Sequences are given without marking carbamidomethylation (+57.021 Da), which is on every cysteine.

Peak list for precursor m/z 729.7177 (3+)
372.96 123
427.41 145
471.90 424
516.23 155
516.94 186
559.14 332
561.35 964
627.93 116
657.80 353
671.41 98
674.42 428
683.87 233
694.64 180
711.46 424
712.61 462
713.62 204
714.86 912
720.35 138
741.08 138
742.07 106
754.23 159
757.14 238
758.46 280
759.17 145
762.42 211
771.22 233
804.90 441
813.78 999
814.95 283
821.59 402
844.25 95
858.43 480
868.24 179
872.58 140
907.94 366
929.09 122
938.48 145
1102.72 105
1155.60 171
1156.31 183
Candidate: [+42.0106]-SATAVSSLNPDAPLFIPAAFR (0.99)
Modifications: acetylation on the N-terminus
Chemical formula: C100H155N25O30
Theoretical neutral mass: 2186.1372 Da
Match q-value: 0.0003
Measured neutral mass: 2186.131 Da
Ion assignments:
* 813.78 = b16 2+
* 561.35 = y5
* 714.86 = y13 2+
* 858.43 = y16 2+
* 804.90 = b16-H2O 2+
* 674.42 = y6
* 821.59 = y7
* 907.94 = y17 2+
* 657.80 = y12 2+
* 559.14 = b6
* 757.14 = b15 2+
* 683.87 = b14 2+
* 771.22 = y14 2+
* 762.42 = y14-H2O 2+
* 1156.31 = b12
* 516.23 = y9 2+
* 759.17 = b8
* 372.96 = b4
* 1102.72 = y10

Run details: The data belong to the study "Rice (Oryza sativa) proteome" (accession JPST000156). The material is from Oryza sativa. Digestion protease: trypsin. Mass spectrometer used: LTQ Orbitrap. Low-resolution MS/MS; allow 0.5 m/z on fragment masses.